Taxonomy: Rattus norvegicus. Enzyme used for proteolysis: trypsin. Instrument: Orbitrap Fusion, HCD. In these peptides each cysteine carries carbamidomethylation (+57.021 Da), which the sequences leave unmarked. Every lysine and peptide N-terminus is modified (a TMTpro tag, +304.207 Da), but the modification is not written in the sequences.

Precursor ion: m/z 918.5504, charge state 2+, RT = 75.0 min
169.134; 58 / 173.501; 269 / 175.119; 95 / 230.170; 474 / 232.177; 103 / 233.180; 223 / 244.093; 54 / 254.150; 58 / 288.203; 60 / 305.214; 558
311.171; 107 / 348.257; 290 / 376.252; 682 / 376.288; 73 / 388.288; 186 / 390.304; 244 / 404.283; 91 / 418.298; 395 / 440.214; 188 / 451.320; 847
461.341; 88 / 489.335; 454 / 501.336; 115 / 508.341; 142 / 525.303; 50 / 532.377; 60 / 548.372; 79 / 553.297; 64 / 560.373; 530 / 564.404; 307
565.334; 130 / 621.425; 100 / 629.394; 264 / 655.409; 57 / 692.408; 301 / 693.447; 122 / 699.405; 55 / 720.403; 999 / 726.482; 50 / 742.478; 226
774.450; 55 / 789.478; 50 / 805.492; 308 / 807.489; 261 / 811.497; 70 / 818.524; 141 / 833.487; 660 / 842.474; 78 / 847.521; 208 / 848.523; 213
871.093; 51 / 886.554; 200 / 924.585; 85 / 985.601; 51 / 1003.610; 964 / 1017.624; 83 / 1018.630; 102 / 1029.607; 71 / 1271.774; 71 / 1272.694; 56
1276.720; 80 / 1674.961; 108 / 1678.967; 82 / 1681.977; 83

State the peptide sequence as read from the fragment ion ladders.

The precursor has m/z 918.5504 and charge 2+, which gives a neutral mass of 1835.086 Da.

y ions read from the C-terminal end; the starting point is water plus a proton (19.018):
y1 451.320: +432.302 = K(+304.21)
y2 564.404: +113.084 = L/I
y3 693.447: +129.043 = E
y4 807.489: +114.042 = N
y6 1003.610: +196.121 = a gap that fits P + V (order open)
y8 1276.720: +273.110 = a gap that fits C(+57.02) + L/I, or S + W (order open)
The whole peptide (MH+) lies 559.37 above the last y ion, matching a gap that fits R + V, after taking off the terminal +304.21 (order open)

Beginning at a proton (1.007), read the b ions from the N-terminus:
b1 376.252: +375.245 = A with the terminal +304.21
b2 489.335: +113.083 = L/I
b3 560.373: +71.038 = A
b4 720.403: +160.030 = C(+57.02)
b5 833.487: +113.084 = L/I
b7 1029.607: +196.120 = a gap that fits P + V (order open)
b9 1272.694: +243.087 = a gap that fits D + Q, or E + N, or G + W (order open)
Interval from the last b ion to the full peptide (MH+ less H2O): 545.39 = a gap that fits K(+304.21) + L/I (order open)

These singly charged ions give only part of the sequence: ALACL<gap 196.120>NELK. Read L as L or I.

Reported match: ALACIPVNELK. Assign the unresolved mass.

196.120 Da is PV, whose residues add up to 196.121.
Its calculated mass is 1835.084 Da, and the precursor gives 1835.086.

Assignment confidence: secure
Peak identities:
ion	m/z
int NE	244.093
tag ion	305.214
int PVN	311.171
a1	348.257
b1	376.252
int PVNE	440.214
y1	451.320
a2	461.341
b2	489.335
a3	532.377
int PVNEL	553.297
b3	560.373
y2	564.404
a4	692.408
y3	693.447
b4	720.403
y4-H2O	789.478
a5	805.492
y4	807.489
b5	833.487
y6-H2O	985.601
y6	1003.610
b7	1029.607
b9	1272.694
y8	1276.720